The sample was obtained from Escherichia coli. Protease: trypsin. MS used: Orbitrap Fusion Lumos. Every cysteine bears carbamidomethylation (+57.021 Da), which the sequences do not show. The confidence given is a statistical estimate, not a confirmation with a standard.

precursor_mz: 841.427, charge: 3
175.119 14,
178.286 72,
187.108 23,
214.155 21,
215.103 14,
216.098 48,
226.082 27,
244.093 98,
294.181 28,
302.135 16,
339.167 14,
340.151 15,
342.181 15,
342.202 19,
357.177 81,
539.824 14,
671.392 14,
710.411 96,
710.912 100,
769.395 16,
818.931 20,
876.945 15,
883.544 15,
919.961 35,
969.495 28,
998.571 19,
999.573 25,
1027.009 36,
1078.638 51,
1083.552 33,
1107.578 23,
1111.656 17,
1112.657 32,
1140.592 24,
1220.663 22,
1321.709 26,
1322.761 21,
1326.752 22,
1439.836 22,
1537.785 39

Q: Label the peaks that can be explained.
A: y2 +FK = 294.181; y9 = 1107.578; y10 +I = 1220.663; y11 +T = 1321.709; y13 +SE = 1537.785; y13²⁺ = 769.395; y14²⁺ +V = 818.931; y16²⁺ +SD = 919.961; y17²⁺ +V = 969.495; y18²⁺ +D = 1027.009; y19²⁺ +L = 1083.552; b2 +NE = 244.093; b3 +L = 357.177; b2-H2O = 226.082; b3-H2O = 339.167; b3-NH3 = 340.151; a2 = 216.098; int. VS = 187.108; int. DV = 215.103; int. DVS = 302.135; int. LLD = 342.202

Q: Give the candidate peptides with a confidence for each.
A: NELLDVSDVSETINSIREDVFK
Assignment confidence: firm, 99%
Other possibilities: none close

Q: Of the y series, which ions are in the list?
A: y2, y9, y10, y11, y13, y14, y16, y17, y18 and y19.

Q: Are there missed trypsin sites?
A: Missed after R17; count 1.

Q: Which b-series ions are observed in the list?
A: b2 and b3.

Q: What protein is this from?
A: Protein translocase subunit SecA (secA, Q8X996), residues 664 to 685.